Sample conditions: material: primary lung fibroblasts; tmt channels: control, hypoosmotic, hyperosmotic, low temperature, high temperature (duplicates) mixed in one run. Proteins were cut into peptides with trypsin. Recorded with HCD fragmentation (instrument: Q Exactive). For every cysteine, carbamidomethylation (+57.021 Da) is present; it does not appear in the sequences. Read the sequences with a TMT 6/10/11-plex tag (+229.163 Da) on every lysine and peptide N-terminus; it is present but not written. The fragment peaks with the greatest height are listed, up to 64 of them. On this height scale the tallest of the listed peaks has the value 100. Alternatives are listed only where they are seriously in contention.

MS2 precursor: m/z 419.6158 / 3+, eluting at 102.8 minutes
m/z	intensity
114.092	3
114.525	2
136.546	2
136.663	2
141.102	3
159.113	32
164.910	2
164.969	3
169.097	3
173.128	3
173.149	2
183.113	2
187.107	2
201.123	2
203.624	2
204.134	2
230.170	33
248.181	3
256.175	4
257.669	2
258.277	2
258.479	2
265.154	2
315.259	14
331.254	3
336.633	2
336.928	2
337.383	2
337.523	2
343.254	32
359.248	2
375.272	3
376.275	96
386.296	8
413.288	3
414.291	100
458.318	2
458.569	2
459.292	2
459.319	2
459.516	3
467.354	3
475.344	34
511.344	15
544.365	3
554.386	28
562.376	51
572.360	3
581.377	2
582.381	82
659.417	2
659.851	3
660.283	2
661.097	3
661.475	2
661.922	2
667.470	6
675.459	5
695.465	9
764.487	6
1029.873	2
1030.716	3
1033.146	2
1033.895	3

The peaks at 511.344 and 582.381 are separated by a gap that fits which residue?
Gap: 71.037 | Match: alanine (A) | Residue mass: 71.037

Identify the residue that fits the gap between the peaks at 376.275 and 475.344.
That is a gap of 99.069, so it matches valine (V) (residue mass 99.068).

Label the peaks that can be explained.
376.28,y1 +K
475.34,y2 +V
562.38,y3 +S
675.46,y4 +L
343.25,b1 +L
414.29,b2 +A
511.34,b3 +P
582.38,b4 +A
695.47,b5 +L
359.25,y1-NH3
458.32,y2-NH3
544.37,y3-H2O
764.49,b6-H2O
315.26,a1
386.30,a2
554.39,a4
667.47,a5
141.10,int(AP-CO)
159.11,int(SV-CO)
169.10,int(AP)
173.13,int(LS-CO)
183.11,int(LS-H2O)
187.11,int(SV)
201.12,int(LS)
230.17,intact tag

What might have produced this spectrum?
LAPALSVK 99%